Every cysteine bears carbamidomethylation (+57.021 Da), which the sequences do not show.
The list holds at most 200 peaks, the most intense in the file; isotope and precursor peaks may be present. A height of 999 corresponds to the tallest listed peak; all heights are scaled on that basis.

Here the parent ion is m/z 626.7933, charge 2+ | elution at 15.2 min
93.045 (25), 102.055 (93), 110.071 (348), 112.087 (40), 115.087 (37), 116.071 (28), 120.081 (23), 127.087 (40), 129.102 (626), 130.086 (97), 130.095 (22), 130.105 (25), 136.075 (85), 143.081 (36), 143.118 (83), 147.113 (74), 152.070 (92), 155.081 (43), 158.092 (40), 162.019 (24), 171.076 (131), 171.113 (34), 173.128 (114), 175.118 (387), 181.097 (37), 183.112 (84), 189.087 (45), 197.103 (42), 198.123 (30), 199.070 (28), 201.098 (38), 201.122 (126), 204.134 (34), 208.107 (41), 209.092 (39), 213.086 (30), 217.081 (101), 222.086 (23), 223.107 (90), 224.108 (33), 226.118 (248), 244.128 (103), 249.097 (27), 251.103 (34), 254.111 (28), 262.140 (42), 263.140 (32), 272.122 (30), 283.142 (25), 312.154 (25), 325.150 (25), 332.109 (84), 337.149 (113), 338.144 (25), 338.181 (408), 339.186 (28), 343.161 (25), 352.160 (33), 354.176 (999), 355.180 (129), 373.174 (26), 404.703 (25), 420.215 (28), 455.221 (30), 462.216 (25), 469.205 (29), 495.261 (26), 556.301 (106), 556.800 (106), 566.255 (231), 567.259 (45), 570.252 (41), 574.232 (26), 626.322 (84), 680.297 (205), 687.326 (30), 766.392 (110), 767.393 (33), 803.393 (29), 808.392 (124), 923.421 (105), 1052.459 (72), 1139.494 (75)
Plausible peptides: unidentified
Observed mass: 1251.572 Da

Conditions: The origin of the sample is Homo sapiens. The study examines how intrinsic aging and photoaging change the proteomic composition of the human dermal extracellular matrix. Skin from six donors in two groups (likely young and aged) was sampled at the hip, the inner arm (sun-protected) and the forearm (sun-exposed). Each sample was split into sequential cellular, soluble ECM and insoluble ECM fractions, which were analysed separately. Sample conditions: material: skin, inner arm (sun-protected). The protease here was trypsin. Note that the instrument was LTQ Orbitrap Velos.